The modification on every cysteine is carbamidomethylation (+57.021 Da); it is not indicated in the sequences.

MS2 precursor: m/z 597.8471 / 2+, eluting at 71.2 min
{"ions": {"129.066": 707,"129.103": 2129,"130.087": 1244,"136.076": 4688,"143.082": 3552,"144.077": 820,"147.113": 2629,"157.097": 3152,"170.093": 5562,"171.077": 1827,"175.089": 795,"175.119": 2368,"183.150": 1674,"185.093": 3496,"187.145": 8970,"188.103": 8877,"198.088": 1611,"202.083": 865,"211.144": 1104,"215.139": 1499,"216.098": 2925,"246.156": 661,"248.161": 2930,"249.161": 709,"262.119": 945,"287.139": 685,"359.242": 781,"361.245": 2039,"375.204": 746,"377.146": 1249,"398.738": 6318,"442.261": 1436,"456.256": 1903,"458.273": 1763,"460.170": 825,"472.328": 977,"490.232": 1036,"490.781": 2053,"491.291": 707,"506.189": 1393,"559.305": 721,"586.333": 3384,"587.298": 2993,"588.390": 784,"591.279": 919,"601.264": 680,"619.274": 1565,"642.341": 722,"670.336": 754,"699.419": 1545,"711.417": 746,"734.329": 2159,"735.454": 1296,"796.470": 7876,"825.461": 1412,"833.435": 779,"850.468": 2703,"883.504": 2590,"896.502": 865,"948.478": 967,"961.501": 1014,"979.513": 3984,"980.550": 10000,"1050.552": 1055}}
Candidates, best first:
  TIPSPLQSPVR (0.99)
Elemental formula: C53H91N15O16
Calculated mass: 1193.6768 Da
Error: +2.4 ppm
Backbone bonds with an ion: 7 of 10
Matched peaks: 175.119 = y(1); 187.145 = a(2); 215.139 = b(2); 398.738 = y(7)^2; 458.273 = y(4); 490.781 = y(9)^2; 586.333 = y(5); 699.419 = y(6); 796.470 = y(7); 883.504 = y(8); 980.550 = y(9)

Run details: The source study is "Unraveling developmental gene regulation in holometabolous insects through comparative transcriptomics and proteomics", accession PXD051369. Sample source (organism): Bombyx mori. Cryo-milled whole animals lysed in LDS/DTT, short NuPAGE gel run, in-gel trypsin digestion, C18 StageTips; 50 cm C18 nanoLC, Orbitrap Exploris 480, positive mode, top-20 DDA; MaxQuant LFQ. Experimental condition: material: whole animal; time: pupa, day 3 post-pupation; stage: pupa. The peptides result from digestion with trypsin. The instrument in this experiment was Orbitrap Exploris 480; ions were fragmented by HCD.